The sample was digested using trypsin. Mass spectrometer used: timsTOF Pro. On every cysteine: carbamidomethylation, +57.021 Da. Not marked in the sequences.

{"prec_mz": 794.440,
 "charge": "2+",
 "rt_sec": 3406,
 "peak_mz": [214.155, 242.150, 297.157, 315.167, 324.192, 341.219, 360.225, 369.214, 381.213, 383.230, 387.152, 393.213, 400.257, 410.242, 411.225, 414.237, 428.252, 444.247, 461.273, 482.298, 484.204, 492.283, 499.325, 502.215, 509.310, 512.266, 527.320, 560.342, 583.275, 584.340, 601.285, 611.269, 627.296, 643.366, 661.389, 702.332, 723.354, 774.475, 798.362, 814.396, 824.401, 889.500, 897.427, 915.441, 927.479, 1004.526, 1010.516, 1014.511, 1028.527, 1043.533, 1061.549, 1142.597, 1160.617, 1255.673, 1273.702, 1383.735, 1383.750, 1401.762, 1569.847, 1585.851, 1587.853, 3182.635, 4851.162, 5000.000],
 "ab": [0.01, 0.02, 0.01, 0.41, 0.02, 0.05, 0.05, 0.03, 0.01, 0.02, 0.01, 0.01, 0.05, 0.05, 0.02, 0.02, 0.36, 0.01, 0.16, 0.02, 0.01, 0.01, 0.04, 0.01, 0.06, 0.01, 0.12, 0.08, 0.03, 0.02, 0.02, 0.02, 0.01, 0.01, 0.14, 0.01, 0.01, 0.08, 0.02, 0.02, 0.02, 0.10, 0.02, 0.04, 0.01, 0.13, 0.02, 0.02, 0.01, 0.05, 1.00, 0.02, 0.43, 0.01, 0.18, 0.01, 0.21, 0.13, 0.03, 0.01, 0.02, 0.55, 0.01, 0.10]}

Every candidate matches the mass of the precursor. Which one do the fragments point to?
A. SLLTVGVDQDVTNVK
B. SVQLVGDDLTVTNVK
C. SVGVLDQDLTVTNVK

Option: B; peptide: SVQLVGDDLTVTNVK. Matched fragment ions of the b and y series: 4 for A, 18 for B and 10 for C.

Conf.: almost certain, 99%
Peak labels: {"214.155": "internal QL-28", "242.150": "internal QL", "297.157": "b3-18", "315.167": "b3", "341.219": "internal VQL", "360.225": "y3", "387.152": "internal VGDD", "400.257": "a4", "410.242": "b4-18", "411.225": "b4-17", "414.237": "internal VTNV", "428.252": "b4", "444.247": "y4-17", "461.273": "y4", "499.325": "a5", "509.310": "b5-18", "527.320": "b5", "560.342": "y5", "584.340": "b6", "661.389": "y6", "774.475": "y7", "814.396": "b8", "889.500": "y8", "927.479": "b9", "1004.526": "y9", "1010.516": "b10-18", "1028.527": "b10", "1043.533": "y10-18", "1061.549": "y10", "1160.617": "y11", "1273.702": "y12", "1383.750": "y13-18", "1401.762": "y13", "1587.853": "precursor"}